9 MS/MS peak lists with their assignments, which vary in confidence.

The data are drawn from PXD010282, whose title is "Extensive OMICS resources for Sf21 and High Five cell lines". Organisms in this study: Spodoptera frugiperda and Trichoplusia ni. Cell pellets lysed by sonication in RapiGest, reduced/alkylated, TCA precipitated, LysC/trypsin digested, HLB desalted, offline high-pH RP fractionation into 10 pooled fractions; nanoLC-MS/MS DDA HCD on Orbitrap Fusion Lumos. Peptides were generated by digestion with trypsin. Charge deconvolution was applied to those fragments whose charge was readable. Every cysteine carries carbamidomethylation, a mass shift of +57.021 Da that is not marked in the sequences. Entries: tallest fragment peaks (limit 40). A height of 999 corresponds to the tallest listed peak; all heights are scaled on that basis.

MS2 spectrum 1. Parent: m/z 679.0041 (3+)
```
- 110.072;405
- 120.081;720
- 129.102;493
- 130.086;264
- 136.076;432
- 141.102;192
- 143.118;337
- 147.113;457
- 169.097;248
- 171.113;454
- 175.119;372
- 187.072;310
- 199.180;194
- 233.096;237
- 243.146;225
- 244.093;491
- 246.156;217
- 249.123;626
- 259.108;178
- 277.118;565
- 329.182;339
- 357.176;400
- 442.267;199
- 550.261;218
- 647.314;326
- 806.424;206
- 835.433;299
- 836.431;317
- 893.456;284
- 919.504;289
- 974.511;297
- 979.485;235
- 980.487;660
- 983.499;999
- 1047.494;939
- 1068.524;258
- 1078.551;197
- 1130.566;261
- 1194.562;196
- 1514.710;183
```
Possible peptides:
1. IGEGIGGGVTFPAM(ox)HTM(ox)LSK [90%]
Mods: oxidation on M14 and oxidation on M17
Fragment annotation: 110.072 is imm H | 120.081 is imm F | 129.102 is y1-H2O+ | 130.086 is y1-NH3+ | 143.118 is a2+ | 147.113 is y1+ | 171.113 is b2+ | 244.093 is int GEG | 329.182 is a4+ | 357.176 is b4+ | 983.499 is y9-CH4SO+ | 1047.494 is y9+ | 1130.566 is y10-CH4SO+ | 1194.562 is y10+

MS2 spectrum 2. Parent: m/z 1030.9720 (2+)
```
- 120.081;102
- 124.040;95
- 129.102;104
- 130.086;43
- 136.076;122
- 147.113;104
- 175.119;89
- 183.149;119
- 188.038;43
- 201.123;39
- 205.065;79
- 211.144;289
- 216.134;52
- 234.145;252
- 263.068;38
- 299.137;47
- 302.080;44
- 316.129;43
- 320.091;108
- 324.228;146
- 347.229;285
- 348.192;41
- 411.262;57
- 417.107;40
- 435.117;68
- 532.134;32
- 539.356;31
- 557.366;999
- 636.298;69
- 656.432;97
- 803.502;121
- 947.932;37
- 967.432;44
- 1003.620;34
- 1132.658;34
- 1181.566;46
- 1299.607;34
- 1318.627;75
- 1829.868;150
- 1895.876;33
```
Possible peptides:
1. DGM(ox)DDESYESIFVPIISK [99%]
Mods: oxidation on M3
Fragment annotation: 120.081 is imm F | 129.102 is y1-H2O+ | 130.086 is y1-NH3+ | 136.076 is imm Y | 147.113 is y1+ | 183.149 is int PI-CO | 201.123 is int SI | 205.065 is int GM(ox) | 211.144 is int PI | 216.134 is y2-H2O+ | 234.145 is y2+ | 263.068 is int M(ox)D | 302.080 is b3-H2O+ | 320.091 is b3+ | 324.228 is int PII | 347.229 is y3+ | 348.192 is int SIF | 411.262 is int PIIS | 417.107 is b4-H2O+ | 435.117 is b4+ | 532.134 is b5-H2O+ | 539.356 is y5-H2O+ | 557.366 is y5+ | 656.432 is y6+ | 803.502 is y7+ | 1003.620 is y9+ | 1132.658 is y10+

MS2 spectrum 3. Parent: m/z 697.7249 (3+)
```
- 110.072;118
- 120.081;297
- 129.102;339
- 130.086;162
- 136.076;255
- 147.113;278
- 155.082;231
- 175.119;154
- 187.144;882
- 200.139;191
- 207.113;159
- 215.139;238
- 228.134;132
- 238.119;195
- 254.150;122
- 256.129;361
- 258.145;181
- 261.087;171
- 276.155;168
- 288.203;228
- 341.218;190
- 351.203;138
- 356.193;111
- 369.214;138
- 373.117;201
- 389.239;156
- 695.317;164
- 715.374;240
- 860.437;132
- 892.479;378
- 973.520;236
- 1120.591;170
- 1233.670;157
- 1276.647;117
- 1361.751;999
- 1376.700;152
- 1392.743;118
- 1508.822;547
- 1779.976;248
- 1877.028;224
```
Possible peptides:
1. TLPGTIFPSERPGHVLIEK [45%]
2. TLPGTIFPSERPGHVLLEK [45%]
Fragment annotation (top candidate): 110.072 is imm H | 120.081 is imm F | 129.102 is y1-H2O+ | 130.086 is y1-NH3+ | 147.113 is y1+ | 155.082 is int PG | 187.144 is a2+ | 215.139 is b2+ | 238.119 is int PGT-H2O | 256.129 is int PGT | 258.145 is y2-H2O+ | 276.155 is y2+ | 341.218 is a4+ | 351.203 is b4-H2O+ | 369.214 is b4+ | 389.239 is y3+ | 1361.751 is y12+ | 1508.822 is y13+ | 1779.976 is y16+ | 1877.028 is y17+

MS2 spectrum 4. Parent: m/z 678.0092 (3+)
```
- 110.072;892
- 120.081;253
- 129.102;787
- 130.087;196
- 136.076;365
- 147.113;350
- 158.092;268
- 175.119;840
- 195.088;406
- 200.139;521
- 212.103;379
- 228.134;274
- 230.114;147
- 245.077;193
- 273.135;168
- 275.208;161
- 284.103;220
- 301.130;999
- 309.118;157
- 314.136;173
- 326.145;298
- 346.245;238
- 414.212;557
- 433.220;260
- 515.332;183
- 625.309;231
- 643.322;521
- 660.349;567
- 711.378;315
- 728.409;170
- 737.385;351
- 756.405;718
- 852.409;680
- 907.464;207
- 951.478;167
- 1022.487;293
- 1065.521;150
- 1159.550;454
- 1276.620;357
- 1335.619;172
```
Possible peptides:
1. YHLTQLPNNVDEFDAKK [99%]
Mods: none
Fragment annotation: 110.072 is imm H | 120.081 is imm F | 129.102 is y1-H2O+ | 130.087 is y1-NH3+ | 136.076 is imm Y | 147.113 is y1+ | 200.139 is int AK | 212.103 is int PN | 230.114 is int TQ | 245.077 is int DE | 273.135 is a2+ | 275.208 is y2+ | 301.130 is b2+ | 326.145 is int PNN | 346.245 is y3+ | 414.212 is b3+ | 625.309 is b5-H2O+ | 643.322 is b5+ | 728.409 is a6+ | 737.385 is y6+ | 756.405 is b6+ | 852.409 is y7+ | 951.478 is y8+ | 1065.521 is y9+ | 1276.620 is y11+

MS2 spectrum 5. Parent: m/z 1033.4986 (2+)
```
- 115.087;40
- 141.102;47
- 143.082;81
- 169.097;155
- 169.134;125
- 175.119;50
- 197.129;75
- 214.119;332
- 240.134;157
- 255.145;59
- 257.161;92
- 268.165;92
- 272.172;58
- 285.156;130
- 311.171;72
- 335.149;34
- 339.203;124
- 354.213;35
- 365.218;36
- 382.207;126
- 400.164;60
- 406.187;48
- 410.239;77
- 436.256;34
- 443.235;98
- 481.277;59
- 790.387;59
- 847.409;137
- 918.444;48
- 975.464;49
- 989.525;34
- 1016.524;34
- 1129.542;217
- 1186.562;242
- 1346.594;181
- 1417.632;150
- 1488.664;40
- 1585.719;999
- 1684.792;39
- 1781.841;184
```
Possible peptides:
1. AAAAPVPAACGPGGAGPSSLACR [99%]
Mods: only the fixed ones; Protein match: receptor protein-tyrosine kinase (LOC118273351, A0A9R0DUX0); Organism: Spodoptera frugiperda
Fragment annotation: 115.087 is a2+ | 141.102 is int AP-CO | 143.082 is b2+ | 169.097 is int AP | 169.134 is int PV-CO | 175.119 is y1+ | 197.129 is int PV | 214.119 is b3+ | 240.134 is int AAP | 257.161 is a4+ | 268.165 is int APV | 285.156 is b4+ | 311.171 is int AAAP | 335.149 is y2+ | 339.203 is int AAPV | 354.213 is a5+ | 365.218 is int APVP | 382.207 is b5+ | 400.164 is int PAAC | 406.187 is y3+ | 436.256 is int PVPAA | 481.277 is b6+ | 790.387 is y7+ | 847.409 is y8+ | 918.444 is y9+ | 975.464 is y10+ | 1129.542 is y12+ | 1186.562 is y13+ | 1346.594 is y14+ | 1417.632 is y15+ | 1488.664 is y16+ | 1585.719 is y17+ | 1684.792 is y18+ | 1781.841 is y19+

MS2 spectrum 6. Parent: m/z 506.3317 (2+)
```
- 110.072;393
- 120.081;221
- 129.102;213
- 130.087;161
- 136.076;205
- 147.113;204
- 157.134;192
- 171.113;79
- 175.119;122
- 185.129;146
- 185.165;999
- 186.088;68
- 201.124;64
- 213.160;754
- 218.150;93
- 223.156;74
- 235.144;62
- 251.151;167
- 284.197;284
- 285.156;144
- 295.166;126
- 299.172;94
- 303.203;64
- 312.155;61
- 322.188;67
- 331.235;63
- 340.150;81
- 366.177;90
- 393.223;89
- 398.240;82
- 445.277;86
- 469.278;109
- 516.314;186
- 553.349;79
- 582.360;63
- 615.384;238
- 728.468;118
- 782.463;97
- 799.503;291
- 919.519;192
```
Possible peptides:
1. VLAIVANIAK [99%]
Mods: none
Fragment annotation: 129.102 is y1-H2O+ | 130.087 is y1-NH3+ | 147.113 is y1+ | 157.134 is int LA-CO | 171.113 is int VA | 185.129 is int LA | 185.165 is a2+ | 186.088 is int AN | 201.124 is y2-NH3+ | 213.160 is b2+ | 218.150 is y2+ | 284.197 is b3+ | 285.156 is int VAN | 299.172 is int ANI | 331.235 is y3+ | 398.240 is int IVAN | 445.277 is y4+ | 516.314 is y5+ | 615.384 is y6+ | 728.468 is y7+ | 799.503 is y8+

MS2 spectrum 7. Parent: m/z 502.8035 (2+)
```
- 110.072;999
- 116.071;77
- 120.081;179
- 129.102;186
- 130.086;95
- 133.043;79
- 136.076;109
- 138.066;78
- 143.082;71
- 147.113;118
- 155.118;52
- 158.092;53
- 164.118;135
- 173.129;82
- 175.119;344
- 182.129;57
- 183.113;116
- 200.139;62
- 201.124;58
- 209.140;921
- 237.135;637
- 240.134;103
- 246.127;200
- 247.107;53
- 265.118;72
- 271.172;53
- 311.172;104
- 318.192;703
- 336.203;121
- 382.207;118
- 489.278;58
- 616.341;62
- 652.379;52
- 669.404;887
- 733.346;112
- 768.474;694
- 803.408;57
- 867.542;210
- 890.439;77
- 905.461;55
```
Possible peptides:
1. HVVPAAAALR [90%]
Mods: none
Fragment annotation: 110.072 is imm H | 143.082 is int AA | 158.092 is y1-NH3+ | 175.119 is y1+ | 209.140 is a2+ | 237.135 is b2+ | 240.134 is int PAA | 311.172 is int PAAA | 318.192 is b3-H2O+ | 336.203 is b3+ | 382.207 is int PAAAA | 652.379 is y7-NH3+ | 669.404 is y7+ | 768.474 is y8+ | 867.542 is y9+

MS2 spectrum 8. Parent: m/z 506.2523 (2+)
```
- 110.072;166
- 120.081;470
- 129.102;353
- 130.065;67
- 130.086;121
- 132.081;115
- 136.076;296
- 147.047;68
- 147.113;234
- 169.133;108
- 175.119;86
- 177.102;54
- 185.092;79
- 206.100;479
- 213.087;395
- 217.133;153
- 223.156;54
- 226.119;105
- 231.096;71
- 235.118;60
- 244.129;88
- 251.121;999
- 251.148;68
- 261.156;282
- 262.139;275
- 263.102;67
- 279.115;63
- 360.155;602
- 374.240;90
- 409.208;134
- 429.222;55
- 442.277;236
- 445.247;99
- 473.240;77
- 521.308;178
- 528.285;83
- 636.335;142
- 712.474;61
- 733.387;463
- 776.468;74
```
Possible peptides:
1. MFPDFLNK [99%]
Mods: none
Fragment annotation: 120.081 is imm F | 129.102 is y1-H2O+ | 130.086 is y1-NH3+ | 147.113 is y1+ | 185.092 is int PD-CO | 213.087 is int PD | 244.129 is y2-NH3+ | 251.121 is a2+ | 261.156 is y2+ | 263.102 is int DF | 279.115 is b2+ | 360.155 is int FPD | 374.240 is y3+ | 473.240 is int PDFL | 521.308 is y4+ | 636.335 is y5+ | 733.387 is y6+

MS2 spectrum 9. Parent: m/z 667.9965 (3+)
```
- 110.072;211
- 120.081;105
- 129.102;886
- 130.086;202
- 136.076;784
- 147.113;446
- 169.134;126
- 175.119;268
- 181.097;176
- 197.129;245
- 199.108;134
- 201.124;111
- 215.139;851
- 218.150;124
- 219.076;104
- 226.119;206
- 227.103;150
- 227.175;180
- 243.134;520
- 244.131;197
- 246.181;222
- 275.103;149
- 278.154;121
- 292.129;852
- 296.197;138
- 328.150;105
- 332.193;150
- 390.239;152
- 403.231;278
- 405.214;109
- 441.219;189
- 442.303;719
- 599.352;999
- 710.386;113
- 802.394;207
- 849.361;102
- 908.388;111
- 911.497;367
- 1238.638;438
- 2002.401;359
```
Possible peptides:
1. IEYDDKPETPSQPVANAK [90%]
Mods: none
Fragment annotation: 129.102 is y1-H2O+ | 130.086 is y1-NH3+ | 136.076 is imm Y | 147.113 is y1+ | 169.134 is int PV-CO | 181.097 is int TP-H2O | 197.129 is int PV | 199.108 is int TP | 201.124 is y2-NH3+ | 215.139 is a2+ | 218.150 is y2+ | 226.119 is int QP | 227.103 is int PE | 243.134 is b2+ | 244.131 is int DK | 328.150 is int PET | 332.193 is y3+ | 403.231 is y4+ | 599.352 is y6+ | 710.386 is y7-NH3+ | 911.497 is y9+ | 1238.638 is y12+